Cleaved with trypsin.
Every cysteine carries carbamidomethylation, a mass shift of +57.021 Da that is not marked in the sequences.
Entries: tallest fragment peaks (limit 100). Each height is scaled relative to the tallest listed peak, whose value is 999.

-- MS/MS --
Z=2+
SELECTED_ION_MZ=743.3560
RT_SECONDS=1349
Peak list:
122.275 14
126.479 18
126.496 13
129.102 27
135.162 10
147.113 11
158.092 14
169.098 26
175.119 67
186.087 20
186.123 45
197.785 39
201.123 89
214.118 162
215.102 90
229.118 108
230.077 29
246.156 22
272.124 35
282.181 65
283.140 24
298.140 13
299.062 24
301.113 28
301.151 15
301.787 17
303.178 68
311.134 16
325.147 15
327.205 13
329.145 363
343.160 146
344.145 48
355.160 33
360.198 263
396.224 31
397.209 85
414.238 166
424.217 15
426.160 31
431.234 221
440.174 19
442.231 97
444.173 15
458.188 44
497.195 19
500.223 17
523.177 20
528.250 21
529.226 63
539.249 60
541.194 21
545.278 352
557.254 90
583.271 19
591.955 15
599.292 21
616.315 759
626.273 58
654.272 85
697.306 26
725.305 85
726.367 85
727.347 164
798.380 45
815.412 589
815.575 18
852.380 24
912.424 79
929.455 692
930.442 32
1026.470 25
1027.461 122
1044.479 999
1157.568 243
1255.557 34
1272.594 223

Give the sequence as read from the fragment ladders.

Precursor record: m/z 743.3560 | charge 2+ | neutral mass 1484.697 Da.

We read the y series from the C-terminus, starting from water plus a proton (19.018):
y1 175.119: +156.101 = R
y2 246.156: +71.037 = A
y3 303.178: +57.022 = G
y4 360.198: +57.020 = G
y5 431.234: +71.036 = A
y6 545.278: +114.044 = N
y7 616.315: +71.037 = A
y9 815.412: +199.097 = possibly A + Q (order not shown)
y10 929.455: +114.043 = N
y11 1044.479: +115.024 = D
y12 1157.568: +113.089 = L/I
y13 1272.594: +115.026 = D
Last y ion to MH+: 213.11 = possibly G + R, or N + V (order not shown)

The b ladder begins at 1.007 (a proton) and is read from the N-terminus:
b(n) 214.118: +213.111 = possibly G + R, or N + V (order not shown)
b(n) 329.145: +115.027 = D
b(n) 442.231: +113.086 = L/I
b(n) 557.254: +115.023 = D

The steps fix <gap 213.111>DLDN<gap 199.097>ANAGGAR, where a mass stands for residues that they leave open. Each L may be isoleucine.

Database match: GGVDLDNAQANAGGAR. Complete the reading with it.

- GGV: calculated 213.111, observed 213.111
- AQ: calculated 199.096, observed 199.097
Its calculated mass is 1484.697 Da, and the precursor gives 1484.697.

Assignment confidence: very high, 99%
What each peak is: 1044.479 is y11, 616.315 is y7, 929.455 is y10, 815.412 is y9, 329.145 is b4, 545.278 is y6, 360.198 is y4, 1157.568 is y12, 1272.594 is y13, 431.234 is y5, 414.238 is a5, 727.347 is y8-NH3, 214.118 is b3, 343.160 is internal LDN, 1027.461 is y11-NH3, 229.118 is internal DL, 442.231 is b5, 215.102 is internal VD, 557.254 is b6, 201.123 is internal DL-CO, 654.272 is b7-NH3, 725.305 is b8-NH3, 912.424 is y10-NH3, 303.178 is y3, 175.119 is y1, 539.249 is b6-H2O, 344.145 is internal DLD, 798.380 is y9-NH3, 186.123 is a3, 458.188 is internal DLDN, 272.124 is internal GVD, 1255.557 is y13-NH3, 230.077 is internal DN, 301.113 is internal DNA, 1026.470 is y11-H2O, 852.380 is b9-H2O, 246.156 is y2, 528.250 is y6-NH3, 599.292 is y7-NH3, 186.087 is internal NA, 311.134 is b4-H2O, 424.217 is b5-H2O, 301.151 is a4, 158.092 is y1-NH3